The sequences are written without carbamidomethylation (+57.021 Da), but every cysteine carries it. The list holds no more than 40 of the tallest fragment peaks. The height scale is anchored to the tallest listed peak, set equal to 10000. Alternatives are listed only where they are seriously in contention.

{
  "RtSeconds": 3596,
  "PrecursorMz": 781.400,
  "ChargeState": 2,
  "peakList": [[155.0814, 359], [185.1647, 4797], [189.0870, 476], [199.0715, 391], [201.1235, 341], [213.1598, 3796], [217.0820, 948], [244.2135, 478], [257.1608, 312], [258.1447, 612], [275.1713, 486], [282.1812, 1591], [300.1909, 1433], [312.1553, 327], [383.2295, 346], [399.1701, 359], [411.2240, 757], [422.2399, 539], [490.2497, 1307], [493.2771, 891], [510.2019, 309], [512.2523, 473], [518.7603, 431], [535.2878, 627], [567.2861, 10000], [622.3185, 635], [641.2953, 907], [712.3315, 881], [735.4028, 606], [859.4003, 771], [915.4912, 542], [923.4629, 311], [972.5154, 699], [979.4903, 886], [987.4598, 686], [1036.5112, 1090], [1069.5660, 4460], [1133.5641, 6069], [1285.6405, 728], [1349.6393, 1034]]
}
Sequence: VLSEPGPM[Oxidation]LEAFQK, 0.99
Monoisotopic mass: 1560.7858 Da
Share of listed intensity explained: 92%
Backbone bonds with an ion: 10 of 13
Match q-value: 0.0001
Organism: Entamoeba histolytica
Observed mass: 1560.785 Da
Residues whose order the peaks leave open: V1-L2, P7-M8, Q13-K14
Peak annotations: 567.2861 is y(10)++; 1133.5641 is y(10)+; 185.1647 is a(2)+; 1069.5660 is y(10)-CH4SO+; 213.1598 is b(2)+; 282.1812 is b(3)-H2O+; 300.1909 is b(3)+; 490.2497 is y(8)++; 1036.5112 is y(9)+; 1349.6393 is y(12)+; 217.0820 is internal SE; 641.2953 is internal PGPM[Oxidation]LE; 493.2771 is y(4)+; 979.4903 is y(8)+; 411.2240 is b(4)-H2O+; 1285.6405 is y(12)-CH4SO+; 972.5154 is y(9)-CH4SO+; 622.3185 is y(5)+; 535.2878 is y(10)-CH4SO++; 258.1447 is y(2)-NH3+; 735.4028 is y(6)+; 915.4912 is y(8)-CH4SO+; 422.2399 is y(3)+; 275.1713 is y(2)+; 189.0870 is internal SE-CO; 512.2523 is internal PGPM[Oxidation]L; 518.7603 is y(9)++; 199.0715 is internal SE-H2O; 399.1701 is internal PGPM[Oxidation]; 155.0814 is internal PG; 201.1235 is internal LS; 257.1608 is y(2)-H2O+

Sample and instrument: Source organism: Entamoeba histolytica HM-1:IMSS. The sample: strain: HM-1:IMSS; material: trophozoites; genotype: empty vector (pEhEx-HA mock); treatment: DSP crosslinking; medium: BIS medium; extract: anti-HA co-immunoprecipitation eluate. The protease used was trypsin. MS used: Orbitrap Fusion Lumos.